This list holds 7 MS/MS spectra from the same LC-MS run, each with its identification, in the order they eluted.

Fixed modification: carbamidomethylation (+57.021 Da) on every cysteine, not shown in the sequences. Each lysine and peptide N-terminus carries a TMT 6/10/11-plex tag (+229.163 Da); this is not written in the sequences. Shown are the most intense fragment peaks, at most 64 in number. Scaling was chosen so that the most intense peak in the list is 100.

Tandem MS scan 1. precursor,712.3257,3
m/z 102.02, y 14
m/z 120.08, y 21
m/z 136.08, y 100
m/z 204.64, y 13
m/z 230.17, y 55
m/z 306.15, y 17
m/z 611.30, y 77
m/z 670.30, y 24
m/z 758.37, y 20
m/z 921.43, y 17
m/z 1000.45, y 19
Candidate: HEDFYVDGSSVTYACR
Probability correct: 0.90
Also possible: n/a
Formula: C90[13C]4H136N23[15N]O31S; Matched intensity: 93%; Observed mass: 2133.955 Da; Residues whose order the peaks leave open: H1-D3, V6-D7, G8-V11, T12-R16
Identified fragments: 120.08: imm(F), 136.08: imm(Y), 230.17: intact tag, 306.15: b(3) 2+, 611.30: b(3), 670.30: y(5), 758.37: b(4), 921.43: b(5), 1000.45: y(9)

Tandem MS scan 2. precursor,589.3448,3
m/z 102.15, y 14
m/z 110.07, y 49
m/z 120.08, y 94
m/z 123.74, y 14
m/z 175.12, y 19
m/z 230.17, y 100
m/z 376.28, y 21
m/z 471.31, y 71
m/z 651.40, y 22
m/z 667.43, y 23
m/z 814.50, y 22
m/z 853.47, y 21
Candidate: AGIPVFVTGGIGGVHR
Probability correct: 0.90
Also possible: n/a
Formula: C78[13C]4H133N22[15N]O20; Matched intensity: 85%; Observed mass: 1765.013 Da; Residues whose order the peaks leave open: A1-I3, P4-V5, T8-H15
Identified fragments: 110.07: imm(H), 120.08: imm(F), 175.12: y(1), 230.17: intact tag, 471.31: b(3), 667.43: b(5), 814.50: b(6), 853.47: y(9)

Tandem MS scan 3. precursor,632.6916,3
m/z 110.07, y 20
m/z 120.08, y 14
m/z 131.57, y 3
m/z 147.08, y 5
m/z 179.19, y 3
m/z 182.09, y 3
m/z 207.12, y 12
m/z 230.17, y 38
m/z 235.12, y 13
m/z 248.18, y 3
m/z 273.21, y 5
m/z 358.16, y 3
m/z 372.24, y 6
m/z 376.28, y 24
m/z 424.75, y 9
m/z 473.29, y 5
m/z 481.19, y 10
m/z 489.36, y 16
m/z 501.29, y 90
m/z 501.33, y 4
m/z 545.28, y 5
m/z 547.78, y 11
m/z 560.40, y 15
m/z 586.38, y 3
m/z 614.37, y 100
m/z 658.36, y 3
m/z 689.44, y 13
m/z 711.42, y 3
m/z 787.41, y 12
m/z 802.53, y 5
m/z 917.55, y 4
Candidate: AAELPHMDIEALK
Probability correct: 0.99
Also possible: n/a
Formula: C79[13C]8H144N18[15N]2O24S; Matched intensity: 88%; Observed mass: 1895.053 Da; Residues whose order the peaks leave open: A1-A2
Identified fragments: 110.07: imm(H), 207.12: internal-PH-CO, 230.17: intact tag, 235.12: internal-PH, 273.21: a(1), 358.16: internal-DIE, 372.24: b(2), 376.28: y(1), 424.75: b(6) 2+, 473.29: a(3), 481.19: internal-PHMD, 489.36: y(2), 501.29: b(3), 547.78: b(8) 2+, 560.40: y(3), 586.38: a(4), 614.37: b(4), 689.44: y(4), 711.42: b(5), 802.53: y(5), 917.55: y(6)

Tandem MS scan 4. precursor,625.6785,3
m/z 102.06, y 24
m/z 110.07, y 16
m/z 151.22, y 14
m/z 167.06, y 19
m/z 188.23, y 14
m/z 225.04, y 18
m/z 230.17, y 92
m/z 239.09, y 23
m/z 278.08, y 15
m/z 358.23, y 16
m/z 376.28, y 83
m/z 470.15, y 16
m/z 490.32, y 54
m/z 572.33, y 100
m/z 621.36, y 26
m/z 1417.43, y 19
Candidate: QVDPLTEELMNK
Probability correct: 0.90
Also possible: n/a
Formula: C76[13C]8H141N17[15N]2O26S; Matched intensity: 72%; Observed mass: 1874.014 Da; Residues whose order the peaks leave open: V2-D3, P4-L9
Identified fragments: 102.06: imm(E), 230.17: intact tag, 358.23: b(1), 376.28: y(1), 490.32: y(2), 572.33: b(3), 621.36: y(3)

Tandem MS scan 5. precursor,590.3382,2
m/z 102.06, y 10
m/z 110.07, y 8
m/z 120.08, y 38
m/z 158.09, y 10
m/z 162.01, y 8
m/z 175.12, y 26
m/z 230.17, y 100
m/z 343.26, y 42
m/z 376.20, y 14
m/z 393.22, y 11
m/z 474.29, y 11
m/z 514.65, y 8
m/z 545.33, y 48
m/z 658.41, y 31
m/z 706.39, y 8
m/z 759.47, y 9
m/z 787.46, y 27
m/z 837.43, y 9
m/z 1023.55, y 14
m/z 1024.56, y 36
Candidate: LMALEFAR
Probability correct: 0.99
Also possible: n/a
Formula: C51[13C]4H91N12[15N]O13S; Matched intensity: 84%; Observed mass: 1178.662 Da; Residues whose order the peaks leave open: F6-A7
Identified fragments: 102.06: imm(E), 120.08: imm(F), 158.09: y(1)-NH3, 175.12: y(1), 230.17: intact tag, 343.26: b(1), 376.20: y(3)-NH3, 393.22: y(3), 474.29: b(2), 545.33: b(3), 658.41: b(4), 706.39: y(6), 759.47: a(5), 787.46: b(5), 837.43: y(7)

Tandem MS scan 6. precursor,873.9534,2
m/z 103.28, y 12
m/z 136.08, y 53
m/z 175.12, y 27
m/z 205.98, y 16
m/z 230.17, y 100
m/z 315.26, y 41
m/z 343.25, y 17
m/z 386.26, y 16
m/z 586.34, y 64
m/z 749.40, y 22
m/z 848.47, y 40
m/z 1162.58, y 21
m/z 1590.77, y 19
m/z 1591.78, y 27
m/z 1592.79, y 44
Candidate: IQDYVMSYPFVR
Probability correct: 0.90
Also possible: n/a
Formula: C79[13C]4H124N17[15N]O21S; Matched intensity: 70%; Observed mass: 1745.892 Da; Residues whose order the peaks leave open: Q2-D3, M6-V11
Identified fragments: 136.08: imm(Y), 175.12: y(1), 230.17: intact tag, 315.26: a(1), 343.25: b(1), 586.34: b(3), 749.40: b(4), 848.47: b(5)

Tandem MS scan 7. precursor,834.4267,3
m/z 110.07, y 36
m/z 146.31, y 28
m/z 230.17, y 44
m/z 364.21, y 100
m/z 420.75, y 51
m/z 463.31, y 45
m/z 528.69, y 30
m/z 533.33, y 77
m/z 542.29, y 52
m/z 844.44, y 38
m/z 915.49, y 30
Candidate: GVFHGIENFINEASYMSK
Probability correct: 0.90
Also possible: n/a
Formula: C108[13C]8H175N25[15N]2O32S; Matched intensity: 89%; Observed mass: 2500.258 Da; Residues whose order the peaks leave open: G1-F3, H4-G5, E7-N8, F9-E12, S14-M16, S17-K18
Identified fragments: 110.07: imm(H), 230.17: intact tag, 364.21: b(5) 2+, 420.75: b(6) 2+, 463.31: y(2), 533.33: b(3), 542.29: b(8) 2+, 844.44: y(5), 915.49: y(6)

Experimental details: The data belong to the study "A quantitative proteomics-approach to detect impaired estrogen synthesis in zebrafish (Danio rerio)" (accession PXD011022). Source species: Danio rerio. Tissue homogenized in urea/thiourea/CHAPS/TEAB; TCEP reduction, iodoacetamide alkylation, overnight trypsin digestion; TMT-6plex labelling and pooling; nanoLC gradient 5–95% acetonitrile, data-dependent acquisition on Q Exactive. Experimental condition: material: liver; time: 21 days exposure. Proteolysis was carried out with trypsin. Recorded on Q Exactive.